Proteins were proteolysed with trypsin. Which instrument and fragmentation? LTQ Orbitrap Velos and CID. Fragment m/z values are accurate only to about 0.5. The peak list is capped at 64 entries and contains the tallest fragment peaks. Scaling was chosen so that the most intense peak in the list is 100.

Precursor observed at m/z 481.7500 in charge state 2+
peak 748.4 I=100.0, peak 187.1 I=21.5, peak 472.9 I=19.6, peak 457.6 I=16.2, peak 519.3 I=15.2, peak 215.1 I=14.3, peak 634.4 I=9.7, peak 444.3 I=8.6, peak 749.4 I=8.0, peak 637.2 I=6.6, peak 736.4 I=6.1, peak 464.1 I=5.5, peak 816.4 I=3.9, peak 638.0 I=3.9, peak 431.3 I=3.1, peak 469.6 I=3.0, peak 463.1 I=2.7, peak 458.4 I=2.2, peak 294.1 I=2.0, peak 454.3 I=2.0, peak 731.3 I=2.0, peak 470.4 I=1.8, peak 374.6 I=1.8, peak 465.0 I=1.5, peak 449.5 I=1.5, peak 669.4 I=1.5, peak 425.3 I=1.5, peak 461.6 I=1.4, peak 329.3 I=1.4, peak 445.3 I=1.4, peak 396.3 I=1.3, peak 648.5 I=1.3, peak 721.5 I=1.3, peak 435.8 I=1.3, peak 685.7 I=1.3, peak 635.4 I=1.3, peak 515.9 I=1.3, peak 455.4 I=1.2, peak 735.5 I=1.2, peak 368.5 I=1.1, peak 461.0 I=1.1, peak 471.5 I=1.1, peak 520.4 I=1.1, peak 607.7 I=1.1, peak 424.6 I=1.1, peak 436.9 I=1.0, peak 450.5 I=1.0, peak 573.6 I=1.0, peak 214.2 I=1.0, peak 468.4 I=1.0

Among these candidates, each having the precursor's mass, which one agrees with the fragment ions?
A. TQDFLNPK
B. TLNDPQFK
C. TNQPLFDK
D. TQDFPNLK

The answer is TLNDPQFK, option B. How many b and y ions does each candidate match? 3 for A, 11 for B, 3 for C and 4 for D.

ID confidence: firm
Interpreted peaks: a2 at 187.1, b2 at 215.1, y2 at 294.1, y7^2 at 431.3, b4 at 444.3, b4 13C at 445.3, precursor-18^2 at 472.9, y4 at 519.3, y4 13C at 520.4, y5 at 634.4, y5 13C at 635.4, y6 at 748.4, y6 13C at 749.4, b7 at 816.4